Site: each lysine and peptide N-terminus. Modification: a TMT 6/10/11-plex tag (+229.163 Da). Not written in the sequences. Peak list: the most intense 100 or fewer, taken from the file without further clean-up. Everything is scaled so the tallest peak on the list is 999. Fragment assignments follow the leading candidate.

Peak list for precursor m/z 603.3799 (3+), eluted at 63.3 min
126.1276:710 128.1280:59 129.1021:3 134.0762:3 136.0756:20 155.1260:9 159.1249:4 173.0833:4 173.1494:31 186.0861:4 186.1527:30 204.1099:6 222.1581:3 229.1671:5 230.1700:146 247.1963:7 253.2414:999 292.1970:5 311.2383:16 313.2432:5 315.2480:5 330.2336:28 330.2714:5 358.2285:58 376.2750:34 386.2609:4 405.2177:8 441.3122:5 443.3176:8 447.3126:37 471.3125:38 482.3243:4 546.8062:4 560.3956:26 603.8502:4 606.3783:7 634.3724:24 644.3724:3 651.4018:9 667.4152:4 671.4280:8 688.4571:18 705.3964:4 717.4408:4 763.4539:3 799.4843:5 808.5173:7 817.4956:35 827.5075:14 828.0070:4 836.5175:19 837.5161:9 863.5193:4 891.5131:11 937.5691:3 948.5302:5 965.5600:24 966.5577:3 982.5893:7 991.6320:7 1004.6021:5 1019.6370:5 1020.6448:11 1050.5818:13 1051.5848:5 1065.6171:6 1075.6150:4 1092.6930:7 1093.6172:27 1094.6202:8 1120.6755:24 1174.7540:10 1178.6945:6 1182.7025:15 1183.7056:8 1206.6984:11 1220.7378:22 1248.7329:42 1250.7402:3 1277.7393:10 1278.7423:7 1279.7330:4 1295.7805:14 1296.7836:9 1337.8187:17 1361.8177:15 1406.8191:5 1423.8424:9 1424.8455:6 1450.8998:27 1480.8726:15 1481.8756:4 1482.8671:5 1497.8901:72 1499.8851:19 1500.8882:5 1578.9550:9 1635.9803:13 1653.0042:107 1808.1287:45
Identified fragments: 126.1276 is reporter ion, 128.1280 is reporter ion, 136.0756 is Y immonium, 230.1700 is whole tag, 330.2336 is a1, 358.2285 is b1, 376.2750 is y1, 443.3176 is a2, 447.3126 is y2, 471.3125 is b2, 560.3956 is y3, 606.3783 is a3, 634.3724 is b3, 671.4280 is y4-NH3, 688.4571 is y4, 717.4408 is y8-NH3++, 763.4539 is LYKE internal, 799.4843 is y5-H2O, 817.4956 is y5, 991.6320 is b4, 1120.6755 is b5, 1174.7540 is y6, 1220.7378 is a6, 1248.7329 is b6, 1337.8187 is y7, 1361.8177 is b7, 1450.8998 is y8, 1808.1287 is parent
Likeliest peptide: QLYKEQLAK (confidence 99%)
Calculated mass: 1807.1176 Da
Intensity explained: 46%
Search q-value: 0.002
Protein: Myosin-9 (MYH9, P35579)
Residues: 648-656
Taxon: Homo sapiens
Residues the ladder does not order: none

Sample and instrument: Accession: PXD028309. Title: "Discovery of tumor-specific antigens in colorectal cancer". Taxon: Homo sapiens. CHAPS lysis, W6/32 anti-HLA class I immunoprecipitation of MHC I peptides, TMT labeling (TMT6plex cell lines, TMT10plex tissues), C18 desalting; nanoLC C18 106-min gradient, Orbitrap Exploris 480 positive mode DDA top20. Recorded for this sample: material: colon tissue (tumor and matched normal adjacent tissue); clinical group: colorectal cancer patient; extract: MHC class I immunoprecipitation (W6/32); tmt channels: normal adjacent tissue (126) and tumor (127N). The digest was prepared with trypsin. Data acquired on Orbitrap Exploris 480.